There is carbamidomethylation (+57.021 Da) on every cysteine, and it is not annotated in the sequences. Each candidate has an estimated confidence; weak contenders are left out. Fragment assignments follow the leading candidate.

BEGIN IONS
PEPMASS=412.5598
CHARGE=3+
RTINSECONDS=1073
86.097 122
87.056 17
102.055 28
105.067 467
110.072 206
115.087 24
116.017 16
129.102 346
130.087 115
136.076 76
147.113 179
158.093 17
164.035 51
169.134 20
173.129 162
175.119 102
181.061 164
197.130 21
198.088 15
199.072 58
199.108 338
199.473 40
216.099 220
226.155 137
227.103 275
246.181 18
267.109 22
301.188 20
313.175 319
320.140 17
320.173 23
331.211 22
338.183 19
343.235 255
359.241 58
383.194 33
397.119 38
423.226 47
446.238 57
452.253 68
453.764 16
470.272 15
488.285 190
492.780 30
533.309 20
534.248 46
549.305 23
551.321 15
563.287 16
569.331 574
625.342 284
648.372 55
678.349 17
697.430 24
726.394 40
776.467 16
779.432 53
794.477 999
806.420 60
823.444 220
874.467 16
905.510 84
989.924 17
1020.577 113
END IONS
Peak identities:
  147.113 y1
  246.181 y2
  343.235 y3
  569.331 y5
  697.430 y6
  794.477 y7
  1020.577 y9
  216.099 b2
  129.102 y1-H2O
  130.087 y1-NH3
  551.321 y5-H2O
  776.467 y7-H2O
  905.510 y8-H2O
  198.088 b2-H2O
  199.072 b2-NH3
  423.226 internal PEPV
  452.253 internal PEPK
  549.305 internal PEPKP
  648.372 internal PKPEPV
  678.349 internal PEPKPE
  102.055 immonium E
Candidates:
1) SQPEPKPEPVK, 99%
Modifications: none; Theoretical neutral mass: 1234.6558 Da; Error: +1.5 ppm; Bonds covered: 7 of 10; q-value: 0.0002; Source protein: OmpA family protein (FUT82_06060, A0A0B7GTU0); Position in protein: 21-31

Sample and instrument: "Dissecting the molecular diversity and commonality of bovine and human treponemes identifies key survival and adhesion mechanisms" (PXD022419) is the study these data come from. Peptides were generated by digestion with trypsin. Acquisition instrument: Q Exactive.